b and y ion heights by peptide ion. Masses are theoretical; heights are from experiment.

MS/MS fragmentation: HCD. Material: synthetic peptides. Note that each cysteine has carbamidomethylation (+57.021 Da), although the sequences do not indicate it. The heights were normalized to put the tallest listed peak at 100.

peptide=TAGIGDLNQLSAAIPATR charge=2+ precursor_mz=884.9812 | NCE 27
1. 173.092, 9 = b_2
2. 175.119, 12 = y_1
3. 230.114, 13 = b_3
4. 343.198, 12 = b_4
5. 444.257, 100 = y_4
6. 557.341, 13 = y_5
7. 628.378, 12 = y_6
8. 699.415, 9 = y_7
9. 742.373, 9 = b_8
10. 786.447, 42 = y_8
11. 870.432, 9 = b_9
12. 899.531, 17 = y_9
13. 983.516, 12 = b_10
14. 1027.589, 14 = y_10
15. 1141.632, 21 = y_11
16. 1426.765, 24 = y_14

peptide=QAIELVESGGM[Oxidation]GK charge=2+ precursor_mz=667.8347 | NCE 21
1. 147.113, 3 = y_1
2. 200.103, 30 = b_2
3. 204.134, 9 = y_2
4. 313.187, 34 = b_3
5. 351.170, 2 = y_3
6. 390.681, 1 = y_8 2+
7. 408.191, 6 = y_4
8. 442.230, 21 = b_4
9. 447.223, 2 = y_9 2+
10. 465.213, 22 = y_5
11. 511.745, 7 = y_10 2+
12. 552.245, 40 = y_6
13. 555.314, 18 = b_5
14. 568.287, 14 = y_11 2+
15. 603.805, 1 = y_12 2+
16. 654.382, 17 = b_6
17. 681.287, 100 = y_7
18. 780.356, 71 = y_8
19. 783.425, 8 = b_7
20. 870.457, 4 = b_8
21. 893.440, 37 = y_9
22. 927.478, 1 = b_9
23. 984.500, 1 = b_10
24. 1022.482, 41 = y_10
25. 1131.535, 2 = b_11
26. 1135.566, 27 = y_11
27. 1188.557, 1 = b_12
28. 1206.604, 3 = y_12

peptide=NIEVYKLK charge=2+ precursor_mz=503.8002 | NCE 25
1. 147.113, 4 = y_1
2. 228.134, 33 = b_2
3. 260.197, 3 = y_2
4. 357.177, 12 = b_3
5. 388.292, 3 = y_3
6. 390.237, 2 = y_6 2+
7. 446.779, 11 = y_7 2+
8. 456.245, 4 = b_4
9. 551.355, 13 = y_4
10. 619.309, 1 = b_5
11. 650.424, 21 = y_5
12. 747.404, 1 = b_6
13. 779.466, 100 = y_6
14. 860.488, 3 = b_7
15. 892.550, 2 = y_7

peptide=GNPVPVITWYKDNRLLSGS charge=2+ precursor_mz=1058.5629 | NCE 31
1. 172.072, 25 = b_2
2. 250.103, 1 = y_3
3. 269.124, 100 = b_3
4. 368.193, 37 = b_4
5. 465.246, 3 = b_5
6. 564.314, 2 = b_6
7. 632.373, 3 = y_6
8. 669.844, 1 = y_11 2+
9. 677.398, 3 = b_7
10. 720.367, 3 = y_12 2+
11. 746.416, 30 = y_7
12. 776.910, 5 = y_13 2+
13. 778.446, 3 = b_8
14. 826.444, 1 = y_14 2+
15. 861.442, 9 = y_8
16. 874.970, 57 = y_15 2+
17. 924.504, 1 = y_16 2+
18. 934.015, 1 = b_16 2+
19. 964.525, 2 = b_9
20. 973.031, 11 = y_17 2+
21. 977.531, 1 = b_17 2+
22. 989.537, 9 = y_9
23. 1152.601, 13 = y_10
24. 1338.680, 11 = y_11
25. 1370.710, 2 = b_12
26. 1439.728, 19 = y_12
27. 1552.812, 8 = y_13
28. 1651.880, 3 = y_14
29. 1748.933, 57 = y_15
30. 1848.001, 1 = y_16

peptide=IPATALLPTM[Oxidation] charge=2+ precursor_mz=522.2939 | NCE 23
1. 166.053, 39 = y_1
2. 211.144, 2 = b_2
3. 267.101, 9 = y_2
4. 282.181, 2 = b_3
5. 364.154, 100 = y_3
6. 383.229, 1 = b_4
7. 454.266, 10 = b_5
8. 477.238, 11 = y_4
9. 567.350, 43 = b_6
10. 680.434, 65 = b_7
11. 762.407, 1 = y_7
12. 777.487, 2 = b_8
13. 878.535, 21 = b_9

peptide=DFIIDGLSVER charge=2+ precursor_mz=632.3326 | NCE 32
1. 175.119, 9 = y_1
2. 263.103, 83 = b_2
3. 304.162, 3 = y_2
4. 376.187, 30 = b_3
5. 403.230, 3 = y_3
6. 489.271, 2 = b_4
7. 490.262, 16 = y_4
8. 501.285, 1 = y_9 2+
9. 603.346, 6 = y_5
10. 660.367, 56 = y_6
11. 775.394, 90 = y_7
12. 888.479, 100 = y_8
13. 1001.563, 23 = y_9

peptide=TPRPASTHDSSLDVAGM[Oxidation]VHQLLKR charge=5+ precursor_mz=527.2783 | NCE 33
1. 175.119, 11 = y_1
2. 199.108, 1 = b_2
3. 303.214, 3 = y_2
4. 347.539, 1 = y_8 3+
5. 355.209, 2 = b_3
6. 366.546, 3 = y_9 3+
7. 379.848, 1 = b_11 3+
8. 390.225, 6 = y_10 3+
9. 397.753, 12 = y_6 2+
10. 416.298, 4 = y_3
11. 423.248, 1 = y_11 3+
12. 424.722, 3 = b_8 2+
13. 447.288, 7 = y_7 2+
14. 455.885, 3 = b_13 3+
15. 482.236, 17 = b_9 2+
16. 520.805, 5 = y_8 2+
17. 523.299, 1 = b_5
18. 525.752, 16 = b_10 2+
19. 529.382, 6 = y_4
20. 549.316, 48 = y_9 2+
21. 569.268, 32 = b_11 2+
22. 584.835, 56 = y_10 2+
23. 610.331, 2 = b_6
24. 625.810, 7 = b_12 2+
25. 634.369, 9 = y_11 2+
26. 641.335, 1 = y_17 3+
27. 657.441, 11 = y_5
28. 683.323, 100 = b_13 2+
29. 691.882, 6 = y_12 2+
30. 711.378, 4 = b_7
31. 732.857, 7 = b_14 2+
32. 768.376, 1 = b_15 2+
33. 794.500, 10 = y_6
34. 848.437, 2 = b_8
35. 893.568, 3 = y_7
36. 963.464, 1 = b_9

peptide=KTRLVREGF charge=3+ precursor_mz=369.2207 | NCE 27
1. 166.086, 3 = y_1
2. 223.108, 1 = y_2
3. 438.756, 4 = y_7 2+
4. 470.788, 1 = b_8 2+
5. 489.280, 100 = y_8 2+
6. 508.251, 2 = y_4
7. 607.320, 1 = y_5
8. 720.404, 2 = y_6

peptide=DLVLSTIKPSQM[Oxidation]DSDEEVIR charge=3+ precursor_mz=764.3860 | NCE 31
1. 175.119, 9 = y_1
2. 229.118, 100 = b_2
3. 288.203, 4 = y_2
4. 328.187, 58 = b_3
5. 387.271, 7 = y_3
6. 441.271, 9 = b_4
7. 516.314, 3 = y_4
8. 528.303, 2 = b_5
9. 645.357, 9 = y_5
10. 711.314, 21 = y_12 2+
11. 760.384, 5 = y_6
12. 775.362, 21 = y_13 2+
13. 831.904, 7 = y_14 2+
14. 847.416, 10 = y_7
15. 882.428, 11 = y_15 2+
16. 925.944, 36 = y_16 2+
17. 962.443, 8 = y_8
18. 982.486, 29 = y_17 2+
19. 1032.020, 6 = y_18 2+
20. 1109.478, 4 = y_9
21. 1324.568, 3 = y_11
22. 1421.621, 33 = y_12